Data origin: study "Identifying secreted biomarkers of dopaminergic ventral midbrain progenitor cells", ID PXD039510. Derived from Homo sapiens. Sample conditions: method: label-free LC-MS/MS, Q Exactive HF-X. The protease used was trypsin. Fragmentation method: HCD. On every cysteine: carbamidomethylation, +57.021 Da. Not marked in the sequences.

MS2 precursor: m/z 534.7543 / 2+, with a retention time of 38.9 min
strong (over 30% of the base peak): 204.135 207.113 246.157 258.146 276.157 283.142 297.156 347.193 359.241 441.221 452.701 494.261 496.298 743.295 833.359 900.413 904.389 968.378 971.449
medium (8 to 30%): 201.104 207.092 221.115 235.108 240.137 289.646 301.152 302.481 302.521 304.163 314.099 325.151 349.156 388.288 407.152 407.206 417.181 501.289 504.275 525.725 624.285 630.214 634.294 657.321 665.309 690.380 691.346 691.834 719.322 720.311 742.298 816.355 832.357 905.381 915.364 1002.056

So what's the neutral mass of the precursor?
The expression (m/z − 1.00728) × 2 evaluates to 1067.494 Da.

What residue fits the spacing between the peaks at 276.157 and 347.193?
gap=71.036; residue=alanine (A); residue mass=71.037

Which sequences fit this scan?
PANEYFAEK - near certain, 99%

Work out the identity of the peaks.
y2 276.157
y3 347.193
y4 494.261
y5 657.321
y7 900.413
y8 971.449
b3 283.142
y2-18 258.146
b8-18 904.389

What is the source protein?
A disintegrin and metalloproteinase with thrombospondin motifs 7 (ADAMTS7, Q9UKP4), residues 635 to 643.

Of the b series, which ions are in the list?
b3.